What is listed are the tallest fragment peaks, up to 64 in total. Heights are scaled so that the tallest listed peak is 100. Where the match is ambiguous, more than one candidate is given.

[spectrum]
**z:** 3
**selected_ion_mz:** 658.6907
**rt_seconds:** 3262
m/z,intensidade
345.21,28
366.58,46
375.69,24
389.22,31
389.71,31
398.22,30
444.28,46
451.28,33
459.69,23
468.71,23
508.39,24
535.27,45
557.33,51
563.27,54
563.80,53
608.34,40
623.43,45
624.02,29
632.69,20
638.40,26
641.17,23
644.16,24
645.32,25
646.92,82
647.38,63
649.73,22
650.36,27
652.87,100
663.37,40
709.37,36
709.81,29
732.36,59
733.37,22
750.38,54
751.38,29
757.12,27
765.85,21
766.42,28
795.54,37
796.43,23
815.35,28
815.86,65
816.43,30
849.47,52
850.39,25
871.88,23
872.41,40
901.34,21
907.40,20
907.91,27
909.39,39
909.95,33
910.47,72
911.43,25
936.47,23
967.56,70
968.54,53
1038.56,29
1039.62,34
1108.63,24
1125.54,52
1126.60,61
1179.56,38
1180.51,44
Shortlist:
* [+304.2071]-TEQSVSAGDHTLVIGR: firm, 99%
Calculated mass: 1973.0503 Da
Mass error: +0.0 ppm
Backbone bonds with an ion: 12 of 15
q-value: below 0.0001
Order taken from the database: T1-E2, H10-T11, G15-R16
Labelled peaks:
345.21: y3
398.22: y7++
444.28: y4
535.27: b2
557.33: y5
563.27: y11++
645.32: b3-H2O
652.87: parent-H2O+++
663.37: b3
709.37: b11++
732.36: b4-H2O
750.38: b4
751.38: b4 isotope
765.85: b12++
795.54: y7
796.43: y7 isotope
815.86: b13++
849.47: b5
850.39: b5 isotope
872.41: b14++
910.47: y8
911.43: y8 isotope
936.47: b6
967.56: y9
968.54: y9 isotope
1038.56: y10
1125.54: y11
1179.56: b9

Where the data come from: Species: Streptomyces formicae. The sample: material: whole-cell biomass; medium: SFM agar; time: 5 days growth. Protease: trypsin. The spectra come from Orbitrap Eclipse, and fragmentation was by CID. Fragments were measured at unit resolution, so match them within 0.5 m/z.